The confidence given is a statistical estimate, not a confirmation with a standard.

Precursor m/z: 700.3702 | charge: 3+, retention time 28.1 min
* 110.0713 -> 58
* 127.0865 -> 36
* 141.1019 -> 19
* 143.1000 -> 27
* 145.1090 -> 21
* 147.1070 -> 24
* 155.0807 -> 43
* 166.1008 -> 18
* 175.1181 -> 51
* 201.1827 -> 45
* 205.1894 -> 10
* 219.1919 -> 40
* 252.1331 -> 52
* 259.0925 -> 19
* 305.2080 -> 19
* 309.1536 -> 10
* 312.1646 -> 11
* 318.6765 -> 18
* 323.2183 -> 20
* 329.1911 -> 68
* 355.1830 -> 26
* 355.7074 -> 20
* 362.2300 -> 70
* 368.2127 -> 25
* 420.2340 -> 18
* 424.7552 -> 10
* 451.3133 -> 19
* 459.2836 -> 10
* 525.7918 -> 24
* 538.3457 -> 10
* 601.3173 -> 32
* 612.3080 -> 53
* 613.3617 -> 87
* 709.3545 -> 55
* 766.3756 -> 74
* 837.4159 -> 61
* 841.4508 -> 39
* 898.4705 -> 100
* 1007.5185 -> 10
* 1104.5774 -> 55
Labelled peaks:
m/z 175.1181: y1 +R
m/z 329.1911: y3 +PG
m/z 612.3080: y6 +PGE
m/z 709.3545: y7 +P
m/z 355.1830: y7^2
m/z 766.3756: y8 +G
m/z 837.4159: y9 +A
m/z 1007.5185: y11 +GL
m/z 1104.5774: y12 +P
m/z 601.3173: y13^2 +P
m/z 362.2300: b1 +[+304.2054]-G
m/z 459.2836: b2 +P
m/z 613.3617: b4 +PG
m/z 841.4508: b6 +PM
m/z 898.4705: b7 +G
m/z 312.1646: y3-NH3
m/z 127.0865: internal PG-CO
m/z 155.0807: internal PG
m/z 252.1331: internal PPG
m/z 309.1536: internal GPPG
m/z 305.2080: tag ion
Leading candidate: [+304.2054]-GPPGPMGPPGLAGPPGEPGR (very strong)
Theoretical neutral mass: 2098.0936 Da | Explained intensity: 68% | Backbone bonds with an ion: 13 of 19 | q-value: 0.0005 | Source protein: Collagen type I alpha 1 (COLlA1, E2GK07) | Taxon: Ctenopharyngodon idella

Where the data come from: enzyme=trypsin. MS instrument: Q Exactive.